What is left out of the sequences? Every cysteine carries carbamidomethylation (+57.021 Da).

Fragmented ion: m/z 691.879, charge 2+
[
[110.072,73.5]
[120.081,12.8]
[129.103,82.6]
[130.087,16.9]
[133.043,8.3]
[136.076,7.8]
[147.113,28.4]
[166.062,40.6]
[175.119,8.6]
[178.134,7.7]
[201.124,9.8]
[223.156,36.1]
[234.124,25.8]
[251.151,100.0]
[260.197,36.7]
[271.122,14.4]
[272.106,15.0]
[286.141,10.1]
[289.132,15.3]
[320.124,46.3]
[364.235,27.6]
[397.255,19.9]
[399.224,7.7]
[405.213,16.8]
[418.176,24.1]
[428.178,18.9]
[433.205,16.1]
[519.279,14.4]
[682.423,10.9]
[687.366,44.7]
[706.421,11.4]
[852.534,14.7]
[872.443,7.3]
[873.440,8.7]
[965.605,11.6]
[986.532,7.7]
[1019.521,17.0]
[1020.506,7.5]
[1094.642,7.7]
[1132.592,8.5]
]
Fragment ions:
ion	m/z
y1 +K	147.113
y2 +L	260.197
y5 +SGD	519.279
y7 +PA	687.366
y9 +GQ	872.443
y10 +F	1019.521
y11 +I	1132.592
b2 +IH	251.151
b3 +I	364.235
y1-H2O	129.103
y1-NH3	130.087
a2	223.156
GDL internal	286.141
PASGD internal	428.178
imm. H	110.072
imm. F	120.081
Proposed peptide: IHIFGQPASGDLK, 0.99
PTMs: none
Explained intensity: 60%
Cleavages seen: 7 of 12
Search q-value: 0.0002

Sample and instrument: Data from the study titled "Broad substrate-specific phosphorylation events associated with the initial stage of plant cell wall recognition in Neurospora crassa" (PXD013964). Organism of origin: Neurospora crassa. Sample details: strain: FGSC 2489; genotype: wild type; medium: Vogel's salts, pre-grown on 2% sucrose; treatment: D-galacturonic acid + L-rhamnose; dose: 1 mM each; time: 2 minute. The sample was digested using trypsin. Acquired on Q Exactive.